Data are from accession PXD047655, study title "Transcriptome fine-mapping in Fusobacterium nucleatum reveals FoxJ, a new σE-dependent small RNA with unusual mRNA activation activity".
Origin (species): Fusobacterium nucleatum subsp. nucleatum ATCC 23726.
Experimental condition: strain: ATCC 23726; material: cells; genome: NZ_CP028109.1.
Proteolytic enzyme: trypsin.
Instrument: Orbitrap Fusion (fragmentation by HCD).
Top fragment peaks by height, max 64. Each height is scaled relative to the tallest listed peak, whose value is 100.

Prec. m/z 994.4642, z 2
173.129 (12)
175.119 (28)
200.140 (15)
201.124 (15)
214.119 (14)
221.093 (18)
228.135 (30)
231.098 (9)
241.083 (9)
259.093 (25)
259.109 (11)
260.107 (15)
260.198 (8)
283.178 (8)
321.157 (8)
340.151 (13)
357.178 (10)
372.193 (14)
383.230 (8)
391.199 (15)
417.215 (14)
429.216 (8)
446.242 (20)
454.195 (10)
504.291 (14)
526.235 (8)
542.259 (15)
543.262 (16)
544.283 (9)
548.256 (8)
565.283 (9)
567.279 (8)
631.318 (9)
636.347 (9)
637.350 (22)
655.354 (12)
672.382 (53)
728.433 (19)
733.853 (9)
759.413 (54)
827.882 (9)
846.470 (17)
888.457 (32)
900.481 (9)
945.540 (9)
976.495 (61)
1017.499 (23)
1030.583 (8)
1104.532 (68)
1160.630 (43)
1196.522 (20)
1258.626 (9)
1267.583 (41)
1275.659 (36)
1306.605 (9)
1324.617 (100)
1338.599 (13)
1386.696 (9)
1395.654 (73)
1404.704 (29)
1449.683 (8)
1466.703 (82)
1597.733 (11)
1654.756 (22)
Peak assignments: y5 = 504.291; y7 = 672.382; y8 = 759.413; y9 = 888.457; y10 = 1017.499; y11 = 1104.532; y13 = 1324.617; y14 = 1395.654; y15 = 1466.703; y15++ = 733.853; y16 = 1597.733; y17 = 1654.756; y17++ = 827.882; b2 = 221.093; b4 = 391.199; y7-NH3 = 655.354; y13-H2O = 1306.605; int. GIG = 228.135; int. EE-CO = 231.098; int. EE-H2O = 241.083; int. EE = 259.093; int. GMA = 260.107
Suggested sequence: YGIGMAAGYSEESPAGSGRK (very high)
PTMs: none
Chemical formula: C84H130N24O30S
Monoisotopic mass: 1986.9105 Da
Error: +1.7 ppm
Share of listed intensity explained: 51%
Cleavages seen: 12 of 19
Protein match: Autotransporter beta-domain protein (HMPREF0397_1283, D5RDJ8)
Location: 1692-1711
Organism: Fusobacterium nucleatum
Order not fixed by the main ion series: Y1-G2, G8-Y9, P14-A15, G16-K20